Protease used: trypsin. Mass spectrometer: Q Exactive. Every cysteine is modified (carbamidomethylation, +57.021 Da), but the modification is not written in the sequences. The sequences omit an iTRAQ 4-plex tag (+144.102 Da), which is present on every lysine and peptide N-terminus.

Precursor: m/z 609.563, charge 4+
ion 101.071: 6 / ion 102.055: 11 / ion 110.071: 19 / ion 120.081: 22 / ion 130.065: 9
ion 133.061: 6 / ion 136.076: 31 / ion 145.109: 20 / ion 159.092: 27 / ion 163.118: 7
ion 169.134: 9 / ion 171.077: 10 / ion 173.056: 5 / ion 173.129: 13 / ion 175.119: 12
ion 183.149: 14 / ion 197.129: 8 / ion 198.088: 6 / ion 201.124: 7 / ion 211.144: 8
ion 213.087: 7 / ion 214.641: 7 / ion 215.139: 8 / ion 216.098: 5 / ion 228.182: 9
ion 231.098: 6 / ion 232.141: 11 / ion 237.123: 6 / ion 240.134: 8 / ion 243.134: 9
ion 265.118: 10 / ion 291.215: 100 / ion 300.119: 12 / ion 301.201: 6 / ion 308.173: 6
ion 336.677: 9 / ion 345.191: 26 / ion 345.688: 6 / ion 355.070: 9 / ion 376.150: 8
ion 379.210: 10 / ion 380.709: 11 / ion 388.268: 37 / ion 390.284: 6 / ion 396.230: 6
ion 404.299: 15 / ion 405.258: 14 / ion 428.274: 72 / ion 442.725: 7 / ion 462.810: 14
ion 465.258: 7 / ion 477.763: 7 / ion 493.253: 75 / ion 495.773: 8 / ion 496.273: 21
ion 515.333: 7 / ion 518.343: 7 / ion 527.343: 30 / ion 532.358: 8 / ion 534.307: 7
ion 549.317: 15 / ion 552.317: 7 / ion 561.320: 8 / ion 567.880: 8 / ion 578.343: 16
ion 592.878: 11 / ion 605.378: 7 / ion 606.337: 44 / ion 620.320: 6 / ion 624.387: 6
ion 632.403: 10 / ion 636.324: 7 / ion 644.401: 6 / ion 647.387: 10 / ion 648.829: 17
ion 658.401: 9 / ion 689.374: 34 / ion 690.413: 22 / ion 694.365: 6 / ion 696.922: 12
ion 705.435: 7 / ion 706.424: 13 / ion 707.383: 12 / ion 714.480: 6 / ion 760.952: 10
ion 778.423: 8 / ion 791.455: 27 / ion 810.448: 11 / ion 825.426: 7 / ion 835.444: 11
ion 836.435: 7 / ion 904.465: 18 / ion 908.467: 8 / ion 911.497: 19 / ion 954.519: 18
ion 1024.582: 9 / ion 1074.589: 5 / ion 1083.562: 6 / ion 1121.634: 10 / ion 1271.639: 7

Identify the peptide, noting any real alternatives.
SFNLTAGSLESTEYTYVHK 99%

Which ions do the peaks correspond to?
102.055 [imm E] | 110.071 [imm H] | 120.081 [imm F] | 136.076 [imm Y] | 145.109 [tag ion] | 173.129 [internal-SL-28] | 197.129 [internal-LT-18] | 198.088 [internal-AGS-18] | 201.124 [internal-SL] | 213.087 [internal-TE-18] | 214.641 [y2^2+] | 215.139 [internal-LT] | 216.098 [internal-AGS] | 231.098 [internal-TE] | 232.141 [b1] | 237.123 [internal-YT-28] | 243.134 [internal-LE] | 265.118 [internal-YT] | 291.215 [y1] | 379.210 [b2] | 396.230 [y5^2+] | 428.274 [y2] | 465.258 [a3] | 477.763 [y6^2+] | 493.253 [b3] | 527.343 [y3] | 578.343 [a4] | 606.337 [b4] | 636.324 [y9^2+] | 689.374 [b5-18] | 690.413 [y4] | 707.383 [b5] | 778.423 [b6] | 791.455 [y5] | 835.444 [b7] | 904.465 [b8-18] | 954.519 [y6] | 1083.562 [y7] | 1271.639 [y9]

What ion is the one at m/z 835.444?
The peak at m/z 835.444 comes from b7, that is, the first 7 residues (SFNLTAG), charge 1+.

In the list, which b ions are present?
b1, b2, b3, b4, b5, b6 and b7.

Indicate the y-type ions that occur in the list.
y1, y2, y3, y4, y5, y6, y7 and y9.